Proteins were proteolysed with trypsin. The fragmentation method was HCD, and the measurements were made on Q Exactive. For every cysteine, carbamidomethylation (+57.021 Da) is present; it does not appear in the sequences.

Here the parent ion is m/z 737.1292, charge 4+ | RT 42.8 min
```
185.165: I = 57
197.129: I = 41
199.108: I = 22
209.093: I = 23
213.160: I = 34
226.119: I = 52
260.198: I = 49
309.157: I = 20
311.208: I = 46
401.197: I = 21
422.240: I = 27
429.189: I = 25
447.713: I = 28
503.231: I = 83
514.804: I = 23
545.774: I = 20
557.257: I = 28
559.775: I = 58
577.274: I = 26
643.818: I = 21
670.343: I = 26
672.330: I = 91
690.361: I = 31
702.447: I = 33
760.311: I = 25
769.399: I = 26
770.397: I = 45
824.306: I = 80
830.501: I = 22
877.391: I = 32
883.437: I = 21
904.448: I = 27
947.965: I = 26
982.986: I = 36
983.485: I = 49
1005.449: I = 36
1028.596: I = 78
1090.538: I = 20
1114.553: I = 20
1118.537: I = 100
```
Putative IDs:
1. GFSHPVDHQLPAGITAECPTQTEIVLK, 0.90
Modifications: only the fixed ones; Chemical formula: C130H205N35O41S; Mass error: +4.2 ppm; Intensity explained: 68%; Residues whose order the peaks leave open: G1-H4, P5-H8, P11-A12, I14-C18, P19-T20, T22-V25, L26-K27
Interpreted peaks: 260.198 y2, 702.447 y6, 830.501 y7, 1028.596 y9, 514.804 y9++, 429.189 b4, 877.391 b8, 1005.449 b9, 503.231 b9++, 1118.537 b10, 559.775 b10++, 643.818 b12++, 672.330 b13++, 770.397 b15-H2O++, 401.197 a4, 185.165 int(IV-CO), 197.129 int(PV), 199.108 int(PT), 213.160 int(IV), 226.119 int(PAG), 557.257 int(PTQTE), 577.274 int(PVDHQ), 670.343 int(PTQTEI), 690.361 int(PVDHQL)